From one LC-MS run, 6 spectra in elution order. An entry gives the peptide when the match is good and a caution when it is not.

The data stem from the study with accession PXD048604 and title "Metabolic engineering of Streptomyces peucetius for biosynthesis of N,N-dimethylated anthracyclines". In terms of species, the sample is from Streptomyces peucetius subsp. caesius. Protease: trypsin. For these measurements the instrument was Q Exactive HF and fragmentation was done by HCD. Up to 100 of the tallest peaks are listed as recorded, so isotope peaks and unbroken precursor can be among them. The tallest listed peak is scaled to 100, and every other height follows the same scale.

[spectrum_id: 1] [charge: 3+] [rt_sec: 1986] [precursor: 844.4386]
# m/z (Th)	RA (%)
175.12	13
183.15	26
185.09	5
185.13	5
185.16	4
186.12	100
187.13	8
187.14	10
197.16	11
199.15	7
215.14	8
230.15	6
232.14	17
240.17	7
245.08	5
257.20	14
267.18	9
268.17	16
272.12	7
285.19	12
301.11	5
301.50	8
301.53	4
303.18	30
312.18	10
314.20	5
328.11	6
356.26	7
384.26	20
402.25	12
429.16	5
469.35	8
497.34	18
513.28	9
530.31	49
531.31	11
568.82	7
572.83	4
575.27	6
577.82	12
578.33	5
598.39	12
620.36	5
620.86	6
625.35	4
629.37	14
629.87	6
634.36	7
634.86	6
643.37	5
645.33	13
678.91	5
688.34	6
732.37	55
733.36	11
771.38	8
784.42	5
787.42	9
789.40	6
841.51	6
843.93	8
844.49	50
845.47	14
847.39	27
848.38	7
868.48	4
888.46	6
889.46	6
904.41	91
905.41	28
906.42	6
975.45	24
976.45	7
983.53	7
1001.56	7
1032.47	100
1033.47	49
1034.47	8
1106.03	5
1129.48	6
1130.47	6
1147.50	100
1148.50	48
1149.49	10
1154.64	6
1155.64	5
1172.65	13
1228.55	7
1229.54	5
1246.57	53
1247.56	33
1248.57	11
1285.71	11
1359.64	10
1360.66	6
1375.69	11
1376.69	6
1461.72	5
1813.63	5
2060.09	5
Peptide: [+57.0215]-KVVITKDETTIVDGAGDSDQVAGR
Confidence in the match: 85%
Molecular formula: C105H179N31O41 | Error: +2.6 ppm | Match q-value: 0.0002 | Measured neutral mass: 2530.294 Da
Peaks accounted for:
y12	1147.50
b1	186.12
y11	1032.47
y9	904.41
y7	732.37
y13	1246.57
y11 isotope	1033.47
y5	530.31
y12 isotope	1148.50
y13 isotope	1247.56
y3	303.18
y9 isotope	905.41
y8	847.39
y10	975.45
b3	384.26
b4	497.34
y2	232.14
b2-NH3	268.17
a2	257.20
y6	645.33
b10	1172.65
y1	175.12
b10-H2O++	577.82
y4	402.25
b2	285.19
b5	598.39
y5 isotope	531.31
y13 2nd isotope	1248.57
y12 2nd isotope	1149.49
IT-CO internal	187.14
y14	1359.64
b2-H2O	267.18
y5-NH3	513.28
y11 2nd isotope	1034.47
a4	469.35
IT internal	215.14
b1 isotope	187.13
y13-H2O	1228.55
b11-H2O++	634.36
VDG internal	272.12
b4-H2O++	240.17
y8 isotope	848.38
a3	356.26
VV internal	199.15
y12-H2O	1129.48
y12-NH3	1130.47
y9 2nd isotope	906.42
b10-H2O	1154.64
TK internal	230.15
b7	841.51
b11-H2O++ isotope	634.86
y13-NH3	1229.54
DE internal	245.08
DGAG internal	301.11
b11++	643.37

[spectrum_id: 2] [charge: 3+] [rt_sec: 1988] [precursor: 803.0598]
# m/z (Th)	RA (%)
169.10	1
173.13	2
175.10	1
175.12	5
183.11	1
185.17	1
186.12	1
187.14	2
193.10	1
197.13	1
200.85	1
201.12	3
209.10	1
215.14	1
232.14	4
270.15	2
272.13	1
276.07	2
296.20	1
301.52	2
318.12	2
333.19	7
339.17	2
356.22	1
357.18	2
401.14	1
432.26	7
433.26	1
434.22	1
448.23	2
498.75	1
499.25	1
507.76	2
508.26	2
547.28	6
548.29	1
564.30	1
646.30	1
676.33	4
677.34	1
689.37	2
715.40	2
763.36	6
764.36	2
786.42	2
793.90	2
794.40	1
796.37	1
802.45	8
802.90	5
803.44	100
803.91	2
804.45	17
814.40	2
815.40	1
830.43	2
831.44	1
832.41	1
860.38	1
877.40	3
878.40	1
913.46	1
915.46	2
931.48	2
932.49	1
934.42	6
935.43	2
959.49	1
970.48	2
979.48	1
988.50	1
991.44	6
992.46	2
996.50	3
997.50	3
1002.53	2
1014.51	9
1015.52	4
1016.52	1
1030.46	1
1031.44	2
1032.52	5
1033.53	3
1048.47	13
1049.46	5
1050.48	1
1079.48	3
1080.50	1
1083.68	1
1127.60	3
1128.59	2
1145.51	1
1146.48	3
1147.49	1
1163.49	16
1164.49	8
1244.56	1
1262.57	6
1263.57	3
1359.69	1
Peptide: VTITK[+57.0215]DDTTIVDGGGNSEDVTGR
Confidence in the match: 60%
Competing matches: VTITKD[+57.0215]DTTIVDGGGNSEDVTGR (10%)
Same sequence; the site is what is uncertain.
Measured neutral mass: 2406.158 Da
Peaks accounted for (first sequence):
y12	1163.49
y11	1048.47
b9-H2O	1014.51
y12 isotope	1164.49
y4	432.26
y3	333.19
y5	547.28
y9	934.42
y13	1262.57
y7	763.36
y10	991.44
y11 isotope	1049.46
y1	175.12
b9	1032.52
b9-H2O isotope	1015.52
y6	676.33
y2	232.14
b2	201.12
y8	877.40
b10-H2O	1127.60
b9 isotope	1033.53
y13 isotope	1263.57
y12-NH3	1146.48
y11-NH3	1031.44
y7 isotope	764.36
b16-NH3++	814.40
b7	830.43
a2	173.13
y9 isotope	935.43
b8	931.48
b9-H2O++	507.76
b9-H2O++ isotope	508.26
TI-CO internal	187.14
b6	715.40
b8-H2O	913.46
TI internal	215.14
y13-H2O	1244.56
b9-H2O 2nd isotope	1016.52
b3-H2O	296.20
y12-NH3 isotope	1147.49
VDG internal	272.13
b7 isotope	831.44
y4 isotope	433.26
TI-H2O internal	197.13
b2-H2O	183.11
y8-NH3	860.38
b12	1359.69
y11-H2O	1030.46
b10-H2O++	564.30
b8 isotope	932.49
y8 isotope	878.40
y5 isotope	548.29

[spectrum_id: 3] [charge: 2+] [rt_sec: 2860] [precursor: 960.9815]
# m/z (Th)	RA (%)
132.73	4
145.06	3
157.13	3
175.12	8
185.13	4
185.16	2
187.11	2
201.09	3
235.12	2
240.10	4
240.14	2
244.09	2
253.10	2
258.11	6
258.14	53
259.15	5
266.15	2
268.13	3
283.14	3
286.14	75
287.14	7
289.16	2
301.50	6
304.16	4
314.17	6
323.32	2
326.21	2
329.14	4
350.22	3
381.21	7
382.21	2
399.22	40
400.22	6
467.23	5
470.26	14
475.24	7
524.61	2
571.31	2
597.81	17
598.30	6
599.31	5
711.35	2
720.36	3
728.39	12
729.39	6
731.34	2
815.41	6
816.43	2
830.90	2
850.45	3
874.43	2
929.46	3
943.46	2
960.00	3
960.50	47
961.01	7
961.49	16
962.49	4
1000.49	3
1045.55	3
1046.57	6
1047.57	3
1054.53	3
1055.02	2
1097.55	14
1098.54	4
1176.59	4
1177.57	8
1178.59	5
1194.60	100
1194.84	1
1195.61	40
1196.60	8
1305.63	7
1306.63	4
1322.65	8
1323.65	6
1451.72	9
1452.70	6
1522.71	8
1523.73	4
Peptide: [+57.0215]-DLLAEQPPANSPGVWNR
Confidence in the match: 70%
Measured neutral mass: 1919.948 Da
Peaks accounted for:
y11	1194.60
b2	286.14
a2	258.14
b3	399.22
y11 isotope	1195.61
y11++	597.81
b4	470.26
y10	1097.55
y6	728.39
y13	1451.72
y1	175.12
y12	1322.65
y14	1522.71
y11-NH3	1177.57
b2 isotope	287.14
y12-NH3	1305.63
y3	475.24
b3-H2O	381.21
y7	815.41
b3 isotope	400.22
LAE internal	314.17
y6 isotope	729.39
EQ internal	258.11
y12 isotope	1323.65
PPANS internal	467.23
a2 isotope	259.15
y11-H2O	1176.59
y12-NH3 isotope	1306.63
LA internal	185.13
EQ-H2O internal	240.10
AEQ internal	329.14
y14 isotope	1523.73
y8	929.46
y9	1000.49
AE internal	201.09
a1	145.06
PAN internal	283.14
b2-H2O	268.13
LA-CO internal	157.13
PPA internal	266.15
y6-NH3	711.35
y2	289.16
b3-H2O isotope	382.21

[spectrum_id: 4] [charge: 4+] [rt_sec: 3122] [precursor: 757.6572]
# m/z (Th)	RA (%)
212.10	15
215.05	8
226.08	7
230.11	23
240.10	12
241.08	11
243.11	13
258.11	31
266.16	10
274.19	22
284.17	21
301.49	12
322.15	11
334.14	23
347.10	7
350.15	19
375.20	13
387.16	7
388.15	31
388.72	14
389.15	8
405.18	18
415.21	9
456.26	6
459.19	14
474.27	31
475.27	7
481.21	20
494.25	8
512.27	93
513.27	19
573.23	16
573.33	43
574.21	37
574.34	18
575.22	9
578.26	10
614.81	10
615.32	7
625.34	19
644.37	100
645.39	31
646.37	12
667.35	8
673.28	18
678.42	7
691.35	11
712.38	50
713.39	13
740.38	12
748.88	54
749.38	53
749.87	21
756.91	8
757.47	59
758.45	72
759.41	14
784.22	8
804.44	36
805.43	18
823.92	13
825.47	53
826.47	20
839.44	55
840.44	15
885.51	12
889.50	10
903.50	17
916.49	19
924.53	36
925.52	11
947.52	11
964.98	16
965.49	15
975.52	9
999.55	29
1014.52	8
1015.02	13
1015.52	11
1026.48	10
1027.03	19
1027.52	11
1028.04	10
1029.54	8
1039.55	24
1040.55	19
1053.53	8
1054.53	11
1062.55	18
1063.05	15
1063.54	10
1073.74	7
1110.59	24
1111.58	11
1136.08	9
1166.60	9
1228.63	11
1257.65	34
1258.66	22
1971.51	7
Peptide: AQGHSPLLVAC[+57.0215]DLQRPNAVNQLAVVAER as its M+1 isotope
Confidence in the match: 99%
Molecular formula: C129H216N42O40S | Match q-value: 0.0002 | Measured neutral mass: 3026.600 Da (M+1 peak)
Peaks accounted for:
y6	644.37
y5	573.33
b8	804.44
y4	474.27
y9	999.55
b5	481.21
y18++	1027.03
y19++	1062.55
y5 isotope	574.34
b8 isotope	805.43
b9	903.50
b18++	964.98
y19++ isotope	1063.05
b18++ isotope	965.49
b19++ isotope	1015.02
y3	375.20
b15++	823.92
y8	885.51
b3-NH3	240.10
b7	691.35
b19++ 2nd isotope	1015.52
y18++ isotope	1027.52
y16++	889.50
b6	578.26
y19-H2O++	1053.53
b19++	1014.52
y4 isotope	475.27
AC[+57.0215]D internal	347.10
y4-H2O	456.26

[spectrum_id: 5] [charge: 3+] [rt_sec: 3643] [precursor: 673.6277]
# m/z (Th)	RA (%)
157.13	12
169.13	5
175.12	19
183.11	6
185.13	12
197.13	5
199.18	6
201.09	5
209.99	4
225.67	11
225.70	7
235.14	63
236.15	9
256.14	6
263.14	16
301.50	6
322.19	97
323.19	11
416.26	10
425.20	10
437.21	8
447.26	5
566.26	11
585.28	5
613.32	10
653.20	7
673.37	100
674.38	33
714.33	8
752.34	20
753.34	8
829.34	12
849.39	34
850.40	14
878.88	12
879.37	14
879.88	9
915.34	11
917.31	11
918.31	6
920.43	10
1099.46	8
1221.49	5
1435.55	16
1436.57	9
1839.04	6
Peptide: YVVDDEGDLAAPWEDFR with a sodium ion in place of a proton (+21.982 Da); the site is not settled
Confidence in the match: 90%
Source protein: YbjN domain-containing protein (OGH68_19580, A0ABY6I9Q7) | Residues: 45-61 | Measured neutral mass: 2017.861 Da
Peaks accounted for:
y2	322.19
a2	235.14
y6	849.39
y5	752.34
y1	175.12
b2	263.14
y6 isotope	850.40
y15++ isotope	879.37
LA-CO internal	157.13
LA internal	185.13
y14++	829.34
y15++	878.88
y2 isotope	323.19
b8	915.34
y4	566.26
y6++	425.20
y7	920.43
a2 isotope	236.15
y15++ 2nd isotope	879.88
y12++	714.33
b10	1099.46
y5 isotope	753.34
y3	437.21

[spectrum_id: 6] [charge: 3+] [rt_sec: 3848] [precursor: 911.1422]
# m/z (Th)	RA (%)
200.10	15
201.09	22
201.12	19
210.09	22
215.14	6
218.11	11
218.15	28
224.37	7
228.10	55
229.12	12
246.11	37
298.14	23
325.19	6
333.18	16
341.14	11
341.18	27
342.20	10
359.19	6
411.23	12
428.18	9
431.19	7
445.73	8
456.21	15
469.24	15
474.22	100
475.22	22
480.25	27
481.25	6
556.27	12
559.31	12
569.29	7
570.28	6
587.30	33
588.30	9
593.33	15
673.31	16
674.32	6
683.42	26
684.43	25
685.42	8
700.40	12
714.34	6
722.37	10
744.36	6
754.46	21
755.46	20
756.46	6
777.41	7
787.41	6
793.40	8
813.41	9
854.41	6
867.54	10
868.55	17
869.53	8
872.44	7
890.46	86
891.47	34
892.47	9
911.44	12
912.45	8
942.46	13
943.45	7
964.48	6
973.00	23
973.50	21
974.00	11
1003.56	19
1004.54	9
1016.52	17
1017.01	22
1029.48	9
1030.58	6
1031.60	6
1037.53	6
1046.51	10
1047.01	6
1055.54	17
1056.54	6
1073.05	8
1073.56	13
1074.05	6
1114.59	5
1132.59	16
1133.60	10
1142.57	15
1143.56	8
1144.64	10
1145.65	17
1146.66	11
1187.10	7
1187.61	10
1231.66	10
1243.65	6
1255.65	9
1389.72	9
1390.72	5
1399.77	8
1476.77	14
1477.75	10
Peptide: [+57.0215]-STIDILSPAGDKSGTVELPAEIFDAK
Confidence in the match: 70%
Measured neutral mass: 2730.405 Da
Peaks accounted for:
b4	474.22
y8	890.46
b2-H2O	228.10
b2	246.11
y8 isotope	891.47
b5	587.30
y2	218.15
b3-H2O	341.18
y4	480.25
y19++	973.00
PAE internal	298.14
b4 isotope	475.22
AE internal	201.09
y19++ isotope	973.50
y9	1003.56
y2-NH3	201.12
y20++	1016.52
y10	1132.59
PAEIFD internal	673.31
y3	333.18
y5	593.33
b4-H2O	456.21
PAGDK internal	469.24
y14	1476.77
y21++ isotope	1073.56
ID internal	229.12
a5	559.31
PAGDKS internal	556.27
b6	700.40
PAGD internal	341.14
a2	218.11
y19++ 2nd isotope	974.00
y23++ isotope	1187.61
y6	722.37
y10 isotope	1133.60
y11	1231.66
IDI internal	342.20
b5 isotope	588.30
y13	1389.72
b12	1255.65
y8 2nd isotope	892.47
y21++	1073.05
y8++	445.73
y7	793.40
b5-H2O	569.29
y23++	1187.10
y8-H2O	872.44
b3	359.19
y4 isotope	481.25
y21++ 2nd isotope	1074.05
y19-NH3++	964.48
b7	787.41
y24++	1243.65
TI internal	215.14
y13 isotope	1390.72
y10-H2O	1114.59